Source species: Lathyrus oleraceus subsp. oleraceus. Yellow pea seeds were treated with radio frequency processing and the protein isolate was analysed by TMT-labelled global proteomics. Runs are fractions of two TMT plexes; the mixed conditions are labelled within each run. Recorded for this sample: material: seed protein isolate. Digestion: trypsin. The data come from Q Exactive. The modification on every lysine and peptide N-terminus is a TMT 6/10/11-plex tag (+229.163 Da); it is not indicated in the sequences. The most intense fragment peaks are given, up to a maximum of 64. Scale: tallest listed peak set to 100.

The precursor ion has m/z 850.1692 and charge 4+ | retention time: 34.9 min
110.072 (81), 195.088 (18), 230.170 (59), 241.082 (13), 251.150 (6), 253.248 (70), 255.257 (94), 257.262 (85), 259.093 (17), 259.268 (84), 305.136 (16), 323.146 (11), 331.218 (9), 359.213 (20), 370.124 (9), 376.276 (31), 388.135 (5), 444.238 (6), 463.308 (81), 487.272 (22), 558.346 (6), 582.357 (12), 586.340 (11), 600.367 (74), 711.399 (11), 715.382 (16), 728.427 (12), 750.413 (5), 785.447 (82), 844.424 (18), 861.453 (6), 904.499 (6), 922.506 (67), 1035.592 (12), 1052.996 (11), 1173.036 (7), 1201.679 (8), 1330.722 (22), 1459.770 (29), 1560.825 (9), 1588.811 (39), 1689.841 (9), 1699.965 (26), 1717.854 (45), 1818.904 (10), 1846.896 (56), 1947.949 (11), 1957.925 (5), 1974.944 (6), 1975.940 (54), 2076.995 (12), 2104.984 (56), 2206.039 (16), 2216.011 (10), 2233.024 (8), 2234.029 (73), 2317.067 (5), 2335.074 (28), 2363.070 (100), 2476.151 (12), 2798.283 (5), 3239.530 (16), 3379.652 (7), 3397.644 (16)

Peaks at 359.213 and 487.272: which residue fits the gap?
The gap equals 128.059 and corresponds to glutamine (Q), which has a residue mass of 128.059.

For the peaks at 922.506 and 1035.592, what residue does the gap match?
They sit 113.086 apart, and that matches leucine or isoleucine (L/I) (residue mass 113.084).

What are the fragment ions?
y1 +K at 376.276, y2 +S at 463.308, y3 +H at 600.367, y4 +Q at 728.427, y5 +G at 785.447, y6 +H at 922.506, y7 +I at 1035.592, b1 +E at 359.213, b2 +Q at 487.272, b3 +V at 586.340, b4 +E at 715.382, b5 +E at 844.424, b6 +K at 1201.679, b7 +E at 1330.722, b8 +E at 1459.770, b9 +E at 1588.811, b10 +E at 1717.854, b11 +E at 1846.896, b12 +E at 1975.940, b13 +E at 2104.984, b13^2 at 1052.996, b14 +E at 2234.029, b15 +E at 2363.070, b16 +I at 2476.151, b19 +HGQ at 2798.283, y3-H2O at 582.357, y4-NH3 at 711.399, y6-H2O at 904.499, b12-H2O at 1957.925, b14-H2O at 2216.011, b15-H2O^2 at 1173.036, a1 at 331.218, a3 at 558.346, a9 at 1560.825, a11 at 1818.904, a12 at 1947.949, a13 at 2076.995, a14 at 2206.039, a15 at 2335.074, parent at 3397.644, internal-HG at 195.088, internal-EE-H2O at 241.082, internal-IH at 251.150, internal-EE at 259.093, internal-HGQ at 323.146, internal-EEE-H2O at 370.124, internal-EEE at 388.135, imm(H) at 110.072, tag ion at 230.170

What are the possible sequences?
EQVEEKEEEEEEEEEIHGQHSK
Posterior probability: 0.99
Also possible: -

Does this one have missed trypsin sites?
Total missed: 1 (after K6).